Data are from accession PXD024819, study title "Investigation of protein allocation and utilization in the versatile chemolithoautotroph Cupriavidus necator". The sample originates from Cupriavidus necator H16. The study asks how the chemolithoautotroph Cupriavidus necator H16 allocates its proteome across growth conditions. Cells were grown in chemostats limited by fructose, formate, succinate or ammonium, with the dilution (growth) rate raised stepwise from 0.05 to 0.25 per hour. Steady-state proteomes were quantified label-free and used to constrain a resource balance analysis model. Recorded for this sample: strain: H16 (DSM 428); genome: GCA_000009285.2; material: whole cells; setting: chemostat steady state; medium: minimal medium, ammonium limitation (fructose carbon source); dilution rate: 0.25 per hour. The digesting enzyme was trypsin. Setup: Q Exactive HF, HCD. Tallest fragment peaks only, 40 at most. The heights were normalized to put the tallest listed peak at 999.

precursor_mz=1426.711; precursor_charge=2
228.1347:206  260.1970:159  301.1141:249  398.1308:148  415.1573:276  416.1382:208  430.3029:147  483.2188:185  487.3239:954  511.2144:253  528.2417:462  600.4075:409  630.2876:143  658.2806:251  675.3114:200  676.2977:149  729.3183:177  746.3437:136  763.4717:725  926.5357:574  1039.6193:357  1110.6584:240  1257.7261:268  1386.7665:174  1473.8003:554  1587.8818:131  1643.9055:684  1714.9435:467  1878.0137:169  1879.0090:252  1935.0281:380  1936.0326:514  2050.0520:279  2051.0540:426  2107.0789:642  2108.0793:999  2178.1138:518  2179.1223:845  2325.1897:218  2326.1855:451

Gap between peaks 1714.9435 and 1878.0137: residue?
That is a gap of 163.0702, so it matches tyrosine (Y) (residue mass 163.0633).

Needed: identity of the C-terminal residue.
K, that is, lysine.

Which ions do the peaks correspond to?
internal NL = 228.1347, y2 = 260.1970, b3 = 301.1141, b4-NH3 = 398.1308, b4 = 415.1573, y4 = 430.3029, y5 = 487.3239, b5-NH3 = 511.2144, b5 = 528.2417, y6 = 600.4075, b6-NH3 = 658.2806, b6 = 675.3114, b7-NH3 = 729.3183, b7 = 746.3437, y7 = 763.4717, y8 = 926.5357, y9 = 1039.6193, y10 = 1110.6584, y11 = 1257.7261, y12 = 1386.7665, y13 = 1473.8003, y15 = 1643.9055, y16 = 1714.9435, y17 = 1878.0137, y17 M+1 = 1879.0090, y18 = 1935.0281, y18 M+1 = 1936.0326, y19 = 2050.0520, y19 M+1 = 2051.0540, y20 = 2107.0789, y20 M+1 = 2108.0793, y21 = 2178.1138, y21 M+1 = 2179.1223, y22 = 2325.1897, y22 M+1 = 2326.1855

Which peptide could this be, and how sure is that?
DGQNLFAGN(deam)GYAGLSEFALYYIGGIIK, 95%

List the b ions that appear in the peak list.
b3, b4, b5, b6 and b7.

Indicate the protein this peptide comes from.
Glutamine synthetase (glnA1, Q0K990), residues 280 to 306.

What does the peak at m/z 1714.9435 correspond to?
m/z 1714.9435 is assigned as y16, that is, the last 16 residues (AGLSEFALYYIGGIIK), charge 1+.

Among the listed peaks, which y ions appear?
y2, y4, y5, y6, y7, y8, y9, y10, y11, y12, y13, y15, y16, y17, y18, y19, y20, y21 and y22.